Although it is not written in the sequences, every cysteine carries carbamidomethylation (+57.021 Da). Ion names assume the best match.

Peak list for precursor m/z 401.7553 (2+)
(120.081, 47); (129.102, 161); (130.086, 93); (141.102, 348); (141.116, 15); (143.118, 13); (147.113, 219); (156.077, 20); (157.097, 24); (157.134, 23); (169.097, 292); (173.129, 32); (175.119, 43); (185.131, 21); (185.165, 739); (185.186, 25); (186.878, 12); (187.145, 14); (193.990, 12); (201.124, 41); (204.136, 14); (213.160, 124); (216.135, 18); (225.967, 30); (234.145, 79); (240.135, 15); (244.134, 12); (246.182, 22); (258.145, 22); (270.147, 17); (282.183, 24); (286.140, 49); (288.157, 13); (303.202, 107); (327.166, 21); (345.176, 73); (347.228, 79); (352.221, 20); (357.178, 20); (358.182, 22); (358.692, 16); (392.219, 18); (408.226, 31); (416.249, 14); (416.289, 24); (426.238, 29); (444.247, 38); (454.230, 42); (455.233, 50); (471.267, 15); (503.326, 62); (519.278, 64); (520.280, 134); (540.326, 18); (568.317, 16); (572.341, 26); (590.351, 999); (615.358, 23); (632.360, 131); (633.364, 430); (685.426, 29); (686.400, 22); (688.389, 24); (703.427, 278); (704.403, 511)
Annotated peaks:
* 147.113 = y1
* 246.182 = y2
* 303.202 = y3
* 416.289 = y4
* 503.326 = y5
* 590.351 = y6
* 703.427 = y7
* 352.221 = y7(2+)
* 213.160 = b2
* 129.102 = y1-H2O
* 130.086 = y1-NH3
* 572.341 = y6-H2O
* 685.426 = y7-H2O
* 686.400 = y7-NH3
* 282.183 = b3-H2O
* 185.165 = a2
* 157.097 = int. GV
* 173.129 = int. IS-CO
* 201.124 = int. IS
* 240.135 = int. SIG-H2O
* 258.145 = int. SIG
* 270.147 = int. ISS-H2O
* 288.157 = int. ISS
* 345.176 = int. SSIG
Sequence: VISSIGVK [0.99]
Mods: none
Elemental formula: C36H67N9O11
Calculated mass: 801.4960 Da
Precursor error: +0.1 ppm
Cleavages seen: 7 of 7
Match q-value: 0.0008
Observed mass: 801.496 Da
Residues the ladder does not order: none

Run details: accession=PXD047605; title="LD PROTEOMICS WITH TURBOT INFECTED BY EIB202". Sample species: Scophthalmus maximus. Turbot were injected intraperitoneally with PBS, live Edwardsiella piscicida EIB202, or inactivated EIB202 to test how immune stimulation changes the liver lipid droplet proteome. Liver lipid droplets were isolated 48 hours after injection and analysed by label-free quantitative proteomics. Experimental condition: material: liver lipid droplets; time: 48 hours post-injection; treatment: PBS injection (control). Digested with trypsin. Acquired on Q Exactive HF with HCD.